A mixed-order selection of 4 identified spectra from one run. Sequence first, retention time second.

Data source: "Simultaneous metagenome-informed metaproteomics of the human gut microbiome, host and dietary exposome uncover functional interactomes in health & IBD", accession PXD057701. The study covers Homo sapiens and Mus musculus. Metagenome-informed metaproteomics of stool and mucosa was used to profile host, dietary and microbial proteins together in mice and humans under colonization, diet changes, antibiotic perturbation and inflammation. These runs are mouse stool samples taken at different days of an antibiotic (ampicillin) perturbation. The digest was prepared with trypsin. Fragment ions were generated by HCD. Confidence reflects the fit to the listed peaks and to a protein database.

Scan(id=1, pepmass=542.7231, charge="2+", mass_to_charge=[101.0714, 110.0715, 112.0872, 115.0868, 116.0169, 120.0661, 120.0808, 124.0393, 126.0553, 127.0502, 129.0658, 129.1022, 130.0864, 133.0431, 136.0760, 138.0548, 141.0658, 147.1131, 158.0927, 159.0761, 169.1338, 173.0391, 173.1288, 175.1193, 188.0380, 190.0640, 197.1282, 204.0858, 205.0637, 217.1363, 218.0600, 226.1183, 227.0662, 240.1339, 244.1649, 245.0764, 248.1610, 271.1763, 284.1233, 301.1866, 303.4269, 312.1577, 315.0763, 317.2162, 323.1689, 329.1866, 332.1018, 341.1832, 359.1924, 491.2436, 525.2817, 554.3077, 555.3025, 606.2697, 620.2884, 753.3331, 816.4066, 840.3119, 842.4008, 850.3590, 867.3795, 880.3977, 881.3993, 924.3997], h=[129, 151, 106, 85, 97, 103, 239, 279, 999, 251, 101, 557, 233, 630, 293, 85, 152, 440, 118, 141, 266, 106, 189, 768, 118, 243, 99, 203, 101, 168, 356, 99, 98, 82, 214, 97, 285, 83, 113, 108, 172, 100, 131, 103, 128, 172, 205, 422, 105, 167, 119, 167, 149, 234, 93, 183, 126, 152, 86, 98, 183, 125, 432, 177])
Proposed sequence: C(+57.02)GNFDDQTK 99%
Marked peaks: immonium Q 101.07; immonium F 120.08; y1-H2O 129.10; y1-NH3 130.09; a1 133.04; y1 147.11; a2 190.06; b2 218.06; y2 248.16; b3-NH3 315.08; b3 332.10; y3-NH3 359.19; y4 491.24; y5 606.27; y6 753.33; y7-NH3 850.36; y7 867.38; y8 924.40
Retention time: 17.3 min

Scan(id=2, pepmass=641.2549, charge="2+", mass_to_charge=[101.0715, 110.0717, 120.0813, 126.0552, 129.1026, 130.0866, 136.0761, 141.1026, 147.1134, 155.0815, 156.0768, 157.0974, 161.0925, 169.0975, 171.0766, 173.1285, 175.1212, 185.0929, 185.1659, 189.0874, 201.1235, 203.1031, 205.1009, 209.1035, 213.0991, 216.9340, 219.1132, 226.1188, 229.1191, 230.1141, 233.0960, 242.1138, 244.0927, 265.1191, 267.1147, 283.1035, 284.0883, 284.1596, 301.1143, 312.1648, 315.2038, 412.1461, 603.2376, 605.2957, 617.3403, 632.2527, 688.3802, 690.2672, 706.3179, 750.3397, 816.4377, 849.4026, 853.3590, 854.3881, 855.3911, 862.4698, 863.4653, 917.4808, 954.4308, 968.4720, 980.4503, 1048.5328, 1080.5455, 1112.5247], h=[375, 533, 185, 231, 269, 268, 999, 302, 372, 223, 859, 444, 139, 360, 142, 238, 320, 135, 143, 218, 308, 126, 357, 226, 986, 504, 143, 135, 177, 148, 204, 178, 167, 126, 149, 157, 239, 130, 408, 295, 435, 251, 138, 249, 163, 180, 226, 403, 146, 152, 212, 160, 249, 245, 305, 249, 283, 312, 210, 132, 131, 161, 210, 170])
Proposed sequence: QGDQYSC(+57.02)MVGH 99%
Marked peaks: a1 101.07; immonium H 110.07; immonium Y 136.08; y1 156.08; y2 213.10; b3-H2O 283.10; b3-NH3 284.09; b3 301.11; y3 312.16; b4-NH3 412.15; y5 603.24; p-H2O^2+ 632.25; y6 690.27
Retention time: 31.4 min

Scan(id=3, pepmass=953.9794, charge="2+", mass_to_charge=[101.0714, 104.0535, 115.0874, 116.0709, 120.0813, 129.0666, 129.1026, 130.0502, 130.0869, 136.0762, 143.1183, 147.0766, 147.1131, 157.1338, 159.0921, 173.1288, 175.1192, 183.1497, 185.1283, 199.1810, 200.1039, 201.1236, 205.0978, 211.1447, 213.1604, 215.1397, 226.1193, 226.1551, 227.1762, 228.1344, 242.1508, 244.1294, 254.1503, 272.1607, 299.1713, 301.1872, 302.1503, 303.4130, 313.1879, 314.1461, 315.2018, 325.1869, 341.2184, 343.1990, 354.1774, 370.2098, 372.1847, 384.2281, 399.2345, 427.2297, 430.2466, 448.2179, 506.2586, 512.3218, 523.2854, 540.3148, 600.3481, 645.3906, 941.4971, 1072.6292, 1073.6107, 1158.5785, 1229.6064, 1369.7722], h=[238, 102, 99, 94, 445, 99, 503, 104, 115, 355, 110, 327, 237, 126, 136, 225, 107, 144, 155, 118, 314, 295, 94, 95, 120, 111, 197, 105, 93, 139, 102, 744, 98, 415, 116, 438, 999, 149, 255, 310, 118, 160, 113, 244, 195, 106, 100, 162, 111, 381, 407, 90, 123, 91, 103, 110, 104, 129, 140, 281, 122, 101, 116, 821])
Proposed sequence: SLAAYTAAC(+57.02)QAAGAAVKPW 99%
Marked peaks: immonium Q 101.07; immonium Y 136.08; immonium W 159.09; a2 173.13; int. AAG 200.10; b2 201.12; y1 205.10; int. TAA-H2O 226.12; int. AAV 242.15; int. TAA 244.13; b3-H2O 254.15; b3 272.16; int. GAAV 299.17; y2 302.15; a4 315.20; b4-H2O 325.19; b4 343.20; y9-NH3^2+ 427.23; y3 430.25; b5 506.26; y5 600.35; y11 1158.58; y12 1229.61
Retention time: 76.1 min

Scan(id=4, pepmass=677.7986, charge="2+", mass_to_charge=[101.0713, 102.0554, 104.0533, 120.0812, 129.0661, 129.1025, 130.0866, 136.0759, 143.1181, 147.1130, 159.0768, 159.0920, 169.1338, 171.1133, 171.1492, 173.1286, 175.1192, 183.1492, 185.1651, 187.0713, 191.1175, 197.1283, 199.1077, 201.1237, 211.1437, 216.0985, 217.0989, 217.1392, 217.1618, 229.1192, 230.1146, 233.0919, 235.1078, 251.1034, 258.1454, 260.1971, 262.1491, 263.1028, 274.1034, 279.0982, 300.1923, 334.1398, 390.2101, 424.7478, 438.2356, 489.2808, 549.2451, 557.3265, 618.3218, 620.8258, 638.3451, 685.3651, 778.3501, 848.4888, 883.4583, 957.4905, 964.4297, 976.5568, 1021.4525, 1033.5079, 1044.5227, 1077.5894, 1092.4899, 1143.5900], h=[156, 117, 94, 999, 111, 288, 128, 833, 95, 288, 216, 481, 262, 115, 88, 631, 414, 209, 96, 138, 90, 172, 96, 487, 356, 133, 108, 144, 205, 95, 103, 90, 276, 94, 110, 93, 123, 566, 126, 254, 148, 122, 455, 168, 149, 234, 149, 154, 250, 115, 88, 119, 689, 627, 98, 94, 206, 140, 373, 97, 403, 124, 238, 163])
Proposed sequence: FDAGWC(+57.02)EVGASR 99%
Marked peaks: immonium E 102.06; immonium F 120.08; immonium W 159.09; y1 175.12; int. GAS 216.10; a2 235.11; y2 262.15; b2 263.10; b3 334.14; y4 390.21; y5 489.28; y6 618.32; y7 778.35; y8 964.43; y9 1021.45; y10 1092.49
Retention time: 52.4 min